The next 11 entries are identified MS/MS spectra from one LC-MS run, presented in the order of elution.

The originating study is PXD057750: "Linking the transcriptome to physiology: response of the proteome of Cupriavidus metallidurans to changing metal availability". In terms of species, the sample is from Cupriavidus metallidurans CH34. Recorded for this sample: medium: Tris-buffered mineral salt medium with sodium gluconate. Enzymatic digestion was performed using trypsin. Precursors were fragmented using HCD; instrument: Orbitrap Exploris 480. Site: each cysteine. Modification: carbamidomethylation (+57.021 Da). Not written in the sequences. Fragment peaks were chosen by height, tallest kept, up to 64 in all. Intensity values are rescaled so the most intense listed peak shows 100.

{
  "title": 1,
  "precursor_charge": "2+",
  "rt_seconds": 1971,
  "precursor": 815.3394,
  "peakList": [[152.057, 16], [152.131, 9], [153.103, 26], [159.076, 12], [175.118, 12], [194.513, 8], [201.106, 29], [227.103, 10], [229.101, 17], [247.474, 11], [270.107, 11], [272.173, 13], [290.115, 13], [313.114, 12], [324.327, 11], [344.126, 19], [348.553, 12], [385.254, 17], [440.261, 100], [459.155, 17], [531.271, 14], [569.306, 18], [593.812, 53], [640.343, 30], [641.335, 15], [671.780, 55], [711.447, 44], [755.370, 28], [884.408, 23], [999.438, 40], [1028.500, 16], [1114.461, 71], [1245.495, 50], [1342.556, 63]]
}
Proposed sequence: ASEPMDDEDAEPAPR, 99%
Mass error: +1.1 ppm | Matched intensity: 69% | From protein: Ribosomal silencing factor RsfS (rsfS, Q1LQA9) | Residues: 130-144 | Observed mass: 1628.664 Da
Interpreted peaks: b2+ = 159.076, y1+ = 175.118, internal-PM-CO = 201.106, internal-EP = 227.103, internal-PM = 229.101, b3-H2O+ = 270.107, y2+ = 272.173, internal-PMD = 344.126, y4+ = 440.261, internal-PMDD = 459.155, y5+ = 569.306, y6+ = 640.343, y12++ = 671.780, y7+ = 755.370, y8+ = 884.408, y9+ = 999.438, y10+ = 1114.461, y11+ = 1245.495, y12+ = 1342.556

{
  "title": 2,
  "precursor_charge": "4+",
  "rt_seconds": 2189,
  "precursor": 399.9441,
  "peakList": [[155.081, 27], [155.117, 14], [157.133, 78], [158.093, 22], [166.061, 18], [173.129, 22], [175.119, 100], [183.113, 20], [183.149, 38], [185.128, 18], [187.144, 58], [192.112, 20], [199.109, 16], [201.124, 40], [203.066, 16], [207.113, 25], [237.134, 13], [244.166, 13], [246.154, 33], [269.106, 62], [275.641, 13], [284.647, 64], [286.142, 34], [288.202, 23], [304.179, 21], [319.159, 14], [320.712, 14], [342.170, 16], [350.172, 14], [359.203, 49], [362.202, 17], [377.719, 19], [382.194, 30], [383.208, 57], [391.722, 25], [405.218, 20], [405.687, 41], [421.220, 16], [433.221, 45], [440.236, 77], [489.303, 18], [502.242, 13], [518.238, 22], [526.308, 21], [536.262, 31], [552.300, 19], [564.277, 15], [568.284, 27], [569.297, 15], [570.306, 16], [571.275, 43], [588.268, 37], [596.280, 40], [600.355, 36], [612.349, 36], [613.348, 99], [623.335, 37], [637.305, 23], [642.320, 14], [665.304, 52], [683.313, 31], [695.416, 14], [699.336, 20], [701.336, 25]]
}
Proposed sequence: MHILGAM[Oxidation]QGAMGHAR, 99%
Mass error: -0.6 ppm | Matched intensity: 32% | From protein: Polyribonucleotide nucleotidyltransferase (pnp, Q1LPW7) | Residues: 533-547 | Observed mass: 1595.747 Da
Interpreted peaks: y1-NH3+ = 158.093, y1+ = 175.119, y3++ = 192.112, y2+ = 246.154, b2+ = 269.106, y5++ = 286.142, y7++ = 350.172, b3+ = 382.194, y3+ = 383.208, y8-NH3++ = 405.687, y4+ = 440.236, b5+ = 552.300, y5+ = 571.275, b6+ = 623.335, y6+ = 642.320, y7+ = 699.336

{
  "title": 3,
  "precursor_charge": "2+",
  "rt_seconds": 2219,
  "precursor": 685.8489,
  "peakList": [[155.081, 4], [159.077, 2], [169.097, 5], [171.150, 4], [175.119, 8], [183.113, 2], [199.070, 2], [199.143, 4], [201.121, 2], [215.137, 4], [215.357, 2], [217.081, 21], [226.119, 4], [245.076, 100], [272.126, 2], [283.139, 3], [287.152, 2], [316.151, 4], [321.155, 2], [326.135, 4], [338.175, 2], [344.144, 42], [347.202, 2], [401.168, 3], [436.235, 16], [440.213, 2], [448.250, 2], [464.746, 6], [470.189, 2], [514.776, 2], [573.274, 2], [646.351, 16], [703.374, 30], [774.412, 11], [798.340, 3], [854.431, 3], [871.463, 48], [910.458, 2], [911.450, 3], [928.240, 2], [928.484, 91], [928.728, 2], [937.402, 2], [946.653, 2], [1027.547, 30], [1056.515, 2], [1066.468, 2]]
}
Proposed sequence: DEVVGPAGPTTATR, 99%
Mass error: -0.4 ppm | Matched intensity: 91% | From protein: Fumarate hydratase class I (fumA, Q1LL24) | Residues: 398-411 | Observed mass: 1369.683 Da
Interpreted peaks: internal-GP = 155.081, internal-PA = 169.097, internal-VV-CO = 171.150, y1+ = 175.119, internal-VV = 199.143, a2+ = 217.081, internal-GPA = 226.119, b2+ = 245.076, internal-GPAG = 283.139, a3+ = 316.151, b3-H2O+ = 326.135, b3+ = 344.144, y3+ = 347.202, y9++ = 436.235, y4+ = 448.250, y10++ = 464.746, y6+ = 646.351, y7+ = 703.374, y8+ = 774.412, y9-NH3+ = 854.431, y9+ = 871.463, y10-NH3+ = 911.450, y10+ = 928.484, y11+ = 1027.547

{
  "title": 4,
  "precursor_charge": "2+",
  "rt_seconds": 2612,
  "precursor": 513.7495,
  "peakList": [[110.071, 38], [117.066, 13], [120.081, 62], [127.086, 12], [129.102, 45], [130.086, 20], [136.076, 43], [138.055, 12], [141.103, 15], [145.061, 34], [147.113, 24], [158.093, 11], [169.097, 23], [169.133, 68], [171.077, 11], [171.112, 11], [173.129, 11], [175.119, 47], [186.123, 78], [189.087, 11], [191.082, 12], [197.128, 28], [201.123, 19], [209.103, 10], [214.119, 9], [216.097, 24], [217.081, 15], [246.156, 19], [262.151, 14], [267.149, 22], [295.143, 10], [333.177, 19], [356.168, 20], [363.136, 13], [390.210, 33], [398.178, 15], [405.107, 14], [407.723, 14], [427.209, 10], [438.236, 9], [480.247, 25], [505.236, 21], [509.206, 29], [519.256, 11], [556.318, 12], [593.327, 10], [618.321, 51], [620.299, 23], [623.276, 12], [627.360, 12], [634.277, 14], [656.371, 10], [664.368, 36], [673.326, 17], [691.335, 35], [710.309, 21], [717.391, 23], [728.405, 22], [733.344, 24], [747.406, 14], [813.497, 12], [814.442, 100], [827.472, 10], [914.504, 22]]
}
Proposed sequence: SGAM[Oxidation]ALFGEK, 99%
Mass error: -0.7 ppm | Matched intensity: 26% | From protein: Alanine--tRNA ligase (alaS, Q1LQ59) | Residues: 639-648 | Observed mass: 1025.484 Da
Interpreted peaks: a2+ = 117.066, F immonium = 120.081, y1-H2O+ = 129.102, y1-NH3+ = 130.086, b2+ = 145.061, y1+ = 147.113, b3+ = 216.097, y3+ = 333.177, b4+ = 363.136, y4+ = 480.247, precursor-NH3++ = 505.236, y5+ = 593.327, y6+ = 664.368, b8-H2O+ = 733.344, y7-CH4SO+ = 747.406

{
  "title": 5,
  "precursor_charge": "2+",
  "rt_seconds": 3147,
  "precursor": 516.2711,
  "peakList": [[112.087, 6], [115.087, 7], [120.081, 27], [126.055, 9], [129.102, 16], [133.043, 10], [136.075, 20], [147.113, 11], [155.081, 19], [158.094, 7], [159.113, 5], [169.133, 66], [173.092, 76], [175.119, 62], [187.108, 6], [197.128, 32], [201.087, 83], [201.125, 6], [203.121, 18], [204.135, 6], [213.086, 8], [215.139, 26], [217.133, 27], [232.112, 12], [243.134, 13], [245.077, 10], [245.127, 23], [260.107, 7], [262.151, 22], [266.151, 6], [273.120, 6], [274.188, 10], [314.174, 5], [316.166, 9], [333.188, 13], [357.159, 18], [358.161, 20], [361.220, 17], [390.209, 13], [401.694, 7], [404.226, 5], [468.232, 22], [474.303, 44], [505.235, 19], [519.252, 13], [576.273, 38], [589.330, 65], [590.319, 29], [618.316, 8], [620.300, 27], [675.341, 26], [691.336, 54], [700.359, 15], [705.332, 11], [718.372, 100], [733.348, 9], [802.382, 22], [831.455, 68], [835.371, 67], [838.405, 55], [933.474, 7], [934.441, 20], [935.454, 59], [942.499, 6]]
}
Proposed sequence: AEIEDIVSR, 99%
Mass error: -1.8 ppm | Matched intensity: 39% | From protein: ATPase and specificity subunit of ClpA-ClpP ATP-dependent serine protease, chaperone activity (clpA, Q1LJB1) | Residues: 425-433 | Observed mass: 1030.528 Da
Interpreted peaks: R-NH3 immonium = 112.087, y1-NH3+ = 158.094, a2+ = 173.092, y1+ = 175.119, b2+ = 201.087, y2-NH3+ = 245.127, y2+ = 262.151, b3+ = 314.174, internal-IED = 358.161, y3+ = 361.220, y4+ = 474.303, y5+ = 589.330, y6-H2O+ = 700.359, y6+ = 718.372, y7+ = 831.455

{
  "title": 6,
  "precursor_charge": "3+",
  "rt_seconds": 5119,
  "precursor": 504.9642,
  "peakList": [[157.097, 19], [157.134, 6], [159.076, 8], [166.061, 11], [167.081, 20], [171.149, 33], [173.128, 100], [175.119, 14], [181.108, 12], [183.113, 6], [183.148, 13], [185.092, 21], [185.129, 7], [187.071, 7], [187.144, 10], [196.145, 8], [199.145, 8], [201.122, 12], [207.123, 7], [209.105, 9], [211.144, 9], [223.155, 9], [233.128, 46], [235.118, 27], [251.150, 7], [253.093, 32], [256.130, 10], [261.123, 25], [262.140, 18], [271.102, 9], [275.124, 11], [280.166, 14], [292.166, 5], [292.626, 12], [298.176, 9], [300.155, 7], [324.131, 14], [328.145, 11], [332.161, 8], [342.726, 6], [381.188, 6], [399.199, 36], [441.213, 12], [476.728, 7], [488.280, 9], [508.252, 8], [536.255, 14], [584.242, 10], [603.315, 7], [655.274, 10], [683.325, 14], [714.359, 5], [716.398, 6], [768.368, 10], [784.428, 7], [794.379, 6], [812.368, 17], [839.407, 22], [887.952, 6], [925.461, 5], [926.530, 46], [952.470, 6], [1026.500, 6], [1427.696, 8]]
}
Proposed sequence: VVPYKPLLDEAIR, 90%
Mass error: -0.3 ppm | Matched intensity: 14% | From protein: Propionate--CoA ligase (prpE, Q1LL94) | Residues: 172-184 | Observed mass: 1511.871 Da
Interpreted peaks: a2+ = 171.149, y1+ = 175.119, b2+ = 199.145, y4+ = 488.280, y5+ = 603.315, y6+ = 716.398, y8+ = 926.530

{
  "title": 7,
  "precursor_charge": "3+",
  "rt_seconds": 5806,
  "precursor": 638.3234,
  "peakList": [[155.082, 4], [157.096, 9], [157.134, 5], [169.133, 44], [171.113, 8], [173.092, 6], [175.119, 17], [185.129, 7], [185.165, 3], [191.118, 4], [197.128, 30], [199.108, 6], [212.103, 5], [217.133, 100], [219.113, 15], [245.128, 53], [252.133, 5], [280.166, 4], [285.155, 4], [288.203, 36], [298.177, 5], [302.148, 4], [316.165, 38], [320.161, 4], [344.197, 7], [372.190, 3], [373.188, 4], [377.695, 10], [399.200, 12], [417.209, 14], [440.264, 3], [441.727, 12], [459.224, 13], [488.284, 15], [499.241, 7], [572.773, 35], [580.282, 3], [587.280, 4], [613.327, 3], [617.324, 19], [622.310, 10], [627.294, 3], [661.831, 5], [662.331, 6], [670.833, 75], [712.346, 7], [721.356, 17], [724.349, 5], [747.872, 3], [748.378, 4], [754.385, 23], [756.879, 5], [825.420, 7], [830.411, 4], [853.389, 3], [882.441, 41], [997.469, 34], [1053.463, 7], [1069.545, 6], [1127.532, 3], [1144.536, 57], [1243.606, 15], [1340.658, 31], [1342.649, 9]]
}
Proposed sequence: GVPFATPVFDGAHEAEIR, 99%
Mass error: +0.2 ppm | Matched intensity: 89% | From protein: DNA-directed RNA polymerase subunit beta (rpoB, Q1LI20) | Residues: 1195-1212 | Observed mass: 1911.948 Da
Interpreted peaks: internal-AT-H2O = 155.082, b2+ = 157.096, internal-VP-CO = 169.133, internal-TP-CO = 171.113, internal-AT = 173.092, y1+ = 175.119, internal-FA-CO = 191.118, internal-VP = 197.128, internal-TP = 199.108, internal-PF-CO = 217.133, internal-FA = 219.113, internal-PF = 245.128, internal-TPV-H2O = 280.166, y2+ = 288.203, internal-TPV = 298.177, internal-FAT-H2O = 302.148, internal-PFA = 316.165, internal-FAT = 320.161, internal-VPF = 344.197, y6++ = 377.695, y8++ = 441.727, internal-PVFD = 459.224, y4+ = 488.284, y9++ = 499.241, y10++ = 572.773, internal-PVFDGA = 587.280, y5+ = 617.324, y11++ = 622.310, y12-H2O++ = 661.831, y12-H2O++ isotope = 662.331, y12++ = 670.833, y13-H2O++ = 712.346, y13++ = 721.356, y14-H2O++ = 747.872, y14-H2O++ isotope = 748.378, y6+ = 754.385, y14++ = 756.879, y7+ = 825.420, y15++ = 830.411, y8+ = 882.441, y9+ = 997.469, y10+ = 1144.536, y11+ = 1243.606, y12+ = 1340.658

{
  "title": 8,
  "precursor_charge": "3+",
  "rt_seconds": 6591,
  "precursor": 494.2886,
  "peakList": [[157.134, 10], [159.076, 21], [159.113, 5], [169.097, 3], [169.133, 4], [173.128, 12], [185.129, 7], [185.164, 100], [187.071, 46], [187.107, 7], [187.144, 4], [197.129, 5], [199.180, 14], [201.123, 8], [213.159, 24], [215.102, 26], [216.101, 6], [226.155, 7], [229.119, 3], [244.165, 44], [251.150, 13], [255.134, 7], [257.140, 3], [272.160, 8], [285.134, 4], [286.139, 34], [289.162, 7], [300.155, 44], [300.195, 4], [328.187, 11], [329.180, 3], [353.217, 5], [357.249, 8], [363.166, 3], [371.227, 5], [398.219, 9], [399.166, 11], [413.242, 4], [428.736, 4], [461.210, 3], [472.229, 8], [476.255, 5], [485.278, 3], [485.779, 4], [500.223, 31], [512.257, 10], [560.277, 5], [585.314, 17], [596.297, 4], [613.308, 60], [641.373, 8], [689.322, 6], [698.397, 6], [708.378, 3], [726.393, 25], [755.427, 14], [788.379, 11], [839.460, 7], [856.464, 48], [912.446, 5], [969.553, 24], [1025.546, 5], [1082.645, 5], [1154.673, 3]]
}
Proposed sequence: IVDALITNFHLPK, 99%
Mass error: -0.7 ppm | Matched intensity: 51% | From protein: S-adenosylmethionine:tRNA ribosyltransferase-isomerase (queA, Q1LJ60) | Residues: 295-307 | Observed mass: 1479.844 Da
Interpreted peaks: a2+ = 185.164, b2+ = 213.159, y2-H2O+ = 226.155, y2+ = 244.165, internal-VDA = 286.139, internal-DAL = 300.155, a3+ = 300.195, b3+ = 328.187, internal-ITN = 329.180, y3+ = 357.249, internal-TNF = 363.166, internal-FHL = 398.219, y7++ = 428.736, y8++ = 485.278, y8++ isotope = 485.779, internal-TNFH = 500.223, internal-NFHL = 512.257, y5+ = 641.373, y6+ = 755.427, y7+ = 856.464, y8+ = 969.553, y9+ = 1082.645

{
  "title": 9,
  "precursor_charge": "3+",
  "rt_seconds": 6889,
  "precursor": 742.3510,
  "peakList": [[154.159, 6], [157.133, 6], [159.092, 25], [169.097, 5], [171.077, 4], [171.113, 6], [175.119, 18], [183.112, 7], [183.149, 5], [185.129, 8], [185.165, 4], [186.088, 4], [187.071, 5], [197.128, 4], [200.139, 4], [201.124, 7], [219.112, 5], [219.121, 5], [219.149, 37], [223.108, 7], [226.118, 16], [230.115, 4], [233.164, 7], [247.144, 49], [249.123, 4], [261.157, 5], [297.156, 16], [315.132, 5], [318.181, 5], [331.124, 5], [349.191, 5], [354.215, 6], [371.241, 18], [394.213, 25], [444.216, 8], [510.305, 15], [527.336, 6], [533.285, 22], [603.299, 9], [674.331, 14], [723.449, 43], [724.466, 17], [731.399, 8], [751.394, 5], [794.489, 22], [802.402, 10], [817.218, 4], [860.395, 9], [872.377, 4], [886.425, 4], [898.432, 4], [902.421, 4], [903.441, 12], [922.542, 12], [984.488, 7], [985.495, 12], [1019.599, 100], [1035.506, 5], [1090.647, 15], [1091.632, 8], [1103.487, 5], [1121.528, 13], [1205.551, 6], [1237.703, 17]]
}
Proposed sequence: IAGSDISTDMLSMTQANWQR, 90%
Mass error: +2.7 ppm | Matched intensity: 19% | From protein: Conserved AdoMet-dependent methyltransferase with RNA interaction domain (ycbY, Q1LJ36) | Residues: 272-291 | Observed mass: 2224.031 Da
Interpreted peaks: a2+ = 157.133, W immonium = 159.092, y1+ = 175.119, b2+ = 185.129, b5+ = 444.216, y4+ = 603.299, y5+ = 674.331, y6+ = 802.402, b9+ = 860.395, y7-NH3+ = 886.425, y7+ = 903.441, y9-H2O+ = 1103.487, y9+ = 1121.528

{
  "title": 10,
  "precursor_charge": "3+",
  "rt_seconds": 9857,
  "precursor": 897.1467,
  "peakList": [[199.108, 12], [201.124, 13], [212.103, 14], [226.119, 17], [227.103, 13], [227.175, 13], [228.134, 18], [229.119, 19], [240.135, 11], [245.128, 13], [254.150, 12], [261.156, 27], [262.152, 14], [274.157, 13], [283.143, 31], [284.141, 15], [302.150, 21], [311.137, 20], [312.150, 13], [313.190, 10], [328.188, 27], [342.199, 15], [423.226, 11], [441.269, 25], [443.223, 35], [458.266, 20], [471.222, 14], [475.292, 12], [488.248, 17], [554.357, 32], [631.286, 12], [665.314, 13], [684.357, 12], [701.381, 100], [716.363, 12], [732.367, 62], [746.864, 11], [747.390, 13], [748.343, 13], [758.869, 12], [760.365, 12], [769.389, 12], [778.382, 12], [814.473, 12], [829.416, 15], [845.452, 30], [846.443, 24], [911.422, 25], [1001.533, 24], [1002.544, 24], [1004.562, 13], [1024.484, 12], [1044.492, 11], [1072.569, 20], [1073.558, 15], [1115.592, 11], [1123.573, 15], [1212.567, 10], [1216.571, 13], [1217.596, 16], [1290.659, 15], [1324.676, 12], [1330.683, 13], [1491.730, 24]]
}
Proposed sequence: LDVILLMSVNPGFGGQSFIPETLNK, 90%
Mass error: -0.5 ppm | Matched intensity: 28% | From protein: Ribulose-phosphate 3-epimerase (cbbE2, Q1LIH8) | Residues: 167-191 | Observed mass: 2688.418 Da
Interpreted peaks: a2+ = 201.124, b2+ = 229.119, y2+ = 261.156, internal-PGF = 302.150, b3+ = 328.188, b4+ = 441.269, y4-NH3+ = 458.266, y4+ = 475.292, b5+ = 554.357, y6-NH3+ = 684.357, y6+ = 701.381, y7+ = 814.473, y12+ = 1290.659

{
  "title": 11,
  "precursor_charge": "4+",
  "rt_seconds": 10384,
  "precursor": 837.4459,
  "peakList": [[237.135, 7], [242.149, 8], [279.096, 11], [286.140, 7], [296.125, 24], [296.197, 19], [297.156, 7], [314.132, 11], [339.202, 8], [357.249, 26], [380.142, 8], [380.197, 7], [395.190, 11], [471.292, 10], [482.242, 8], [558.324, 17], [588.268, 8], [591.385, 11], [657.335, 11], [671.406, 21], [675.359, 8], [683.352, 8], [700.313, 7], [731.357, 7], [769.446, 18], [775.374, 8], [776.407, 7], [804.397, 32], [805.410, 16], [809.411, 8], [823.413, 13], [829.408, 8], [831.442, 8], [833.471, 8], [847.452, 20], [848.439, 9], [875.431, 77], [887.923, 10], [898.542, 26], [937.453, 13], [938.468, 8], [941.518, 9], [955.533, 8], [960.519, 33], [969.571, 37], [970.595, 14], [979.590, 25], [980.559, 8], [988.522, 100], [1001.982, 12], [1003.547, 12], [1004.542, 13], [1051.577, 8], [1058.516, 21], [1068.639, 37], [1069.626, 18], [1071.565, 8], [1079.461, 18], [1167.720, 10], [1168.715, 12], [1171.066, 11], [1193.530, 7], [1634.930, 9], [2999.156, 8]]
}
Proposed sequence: NRVEASFALPESVSEATYDLVVANILSNPLK, 90%
Mass error: +2.6 ppm | Matched intensity: 51% | From protein: Ribosomal protein L11 methyltransferase (prmA, Q1LIT8) | Residues: 211-241 | Observed mass: 3345.754 Da
Interpreted peaks: internal-YD = 279.096, internal-PES-H2O = 296.125, internal-PES = 314.132, y3+ = 357.249, internal-TYD = 380.142, y4+ = 471.292, y5+ = 558.324, b6+ = 657.335, y6+ = 671.406, a7+ = 776.407, b7+ = 804.397, b8+ = 875.431, y8+ = 898.542, a9+ = 960.519, y9+ = 969.571, b9+ = 988.522, y10+ = 1068.639, y11+ = 1167.720, y11+ isotope = 1168.715